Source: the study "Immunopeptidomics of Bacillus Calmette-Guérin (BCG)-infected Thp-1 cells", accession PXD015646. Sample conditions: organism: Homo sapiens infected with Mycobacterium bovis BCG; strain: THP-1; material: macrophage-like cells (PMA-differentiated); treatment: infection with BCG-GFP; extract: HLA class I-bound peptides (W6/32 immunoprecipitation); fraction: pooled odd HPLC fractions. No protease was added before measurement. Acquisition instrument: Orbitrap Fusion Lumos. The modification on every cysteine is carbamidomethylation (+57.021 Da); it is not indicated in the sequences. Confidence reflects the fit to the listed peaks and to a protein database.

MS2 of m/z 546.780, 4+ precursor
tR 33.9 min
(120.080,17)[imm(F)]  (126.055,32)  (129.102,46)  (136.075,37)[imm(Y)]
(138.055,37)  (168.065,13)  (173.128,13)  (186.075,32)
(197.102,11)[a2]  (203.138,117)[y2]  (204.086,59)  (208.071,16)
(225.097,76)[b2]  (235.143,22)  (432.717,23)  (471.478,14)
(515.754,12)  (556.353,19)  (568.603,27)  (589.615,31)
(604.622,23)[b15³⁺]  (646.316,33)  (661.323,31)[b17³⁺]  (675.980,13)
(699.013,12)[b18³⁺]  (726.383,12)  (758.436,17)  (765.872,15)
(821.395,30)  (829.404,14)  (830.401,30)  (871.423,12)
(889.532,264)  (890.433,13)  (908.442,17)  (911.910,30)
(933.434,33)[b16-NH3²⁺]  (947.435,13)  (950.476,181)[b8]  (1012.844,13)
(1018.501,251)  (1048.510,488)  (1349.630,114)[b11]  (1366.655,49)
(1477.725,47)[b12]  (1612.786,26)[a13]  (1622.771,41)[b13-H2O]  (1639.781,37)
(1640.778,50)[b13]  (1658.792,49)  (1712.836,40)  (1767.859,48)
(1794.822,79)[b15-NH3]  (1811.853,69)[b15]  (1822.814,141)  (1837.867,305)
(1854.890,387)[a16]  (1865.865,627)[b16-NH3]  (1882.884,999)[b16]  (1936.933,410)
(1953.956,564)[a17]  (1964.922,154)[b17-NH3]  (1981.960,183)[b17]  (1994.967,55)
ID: SHQKRTPDFHDKYGNAVLA
Confidence: very high, 99%
Modified residues: none | Intensity explained: 58% | Bond coverage: 9 of 18 | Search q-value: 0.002 | From protein: Cytochrome c oxidase subunit 7B, mitochondrial (COX7B, P24311) | Location: 25-43 | Neutral mass: 2183.091 Da